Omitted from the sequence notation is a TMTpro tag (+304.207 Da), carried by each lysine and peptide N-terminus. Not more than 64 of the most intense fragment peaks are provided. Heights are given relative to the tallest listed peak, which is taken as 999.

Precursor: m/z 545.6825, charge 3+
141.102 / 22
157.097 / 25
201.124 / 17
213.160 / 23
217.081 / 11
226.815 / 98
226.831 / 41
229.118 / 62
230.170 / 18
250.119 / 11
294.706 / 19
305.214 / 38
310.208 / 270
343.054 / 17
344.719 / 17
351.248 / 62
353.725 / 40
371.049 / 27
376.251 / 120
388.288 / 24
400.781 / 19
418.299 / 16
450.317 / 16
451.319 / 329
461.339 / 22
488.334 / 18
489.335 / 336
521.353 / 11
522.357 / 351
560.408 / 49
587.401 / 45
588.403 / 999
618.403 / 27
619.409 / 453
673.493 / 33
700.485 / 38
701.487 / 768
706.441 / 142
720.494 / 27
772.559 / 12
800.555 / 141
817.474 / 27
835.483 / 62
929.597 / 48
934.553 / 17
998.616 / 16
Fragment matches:
451.319,y(1) +K
522.357,y(2) +A
619.409,y(3) +P
310.208,y(3) 2+
706.441,y(4) +S
353.725,y(4) 2+
835.483,y(5) +E
934.553,y(6) +V
376.251,b(1) +A
489.335,b(2) +L
588.403,b(3) +V
701.487,b(4) +I
800.555,b(5) +V
929.597,b(6) +E
344.719,y(4)-H2O 2+
817.474,y(5)-H2O
998.616,b(7)-H2O
461.339,a(2)
560.408,a(3)
673.493,a(4)
772.559,a(5)
201.124,internal VE-CO
213.160,internal LV
217.081,internal ES
229.118,internal VE
305.214,whole tag
Putative peptide: ALVIVESPAK, probability 99%
Modifications: only the fixed ones; Formula: C63[13C]14H133N13[15N]4O20; Calculated monoisotopic mass: 1634.0264 Da; Share of listed intensity explained: 88%

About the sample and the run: The proteins had been digested by trypsin. Which instrument? Orbitrap Fusion Lumos.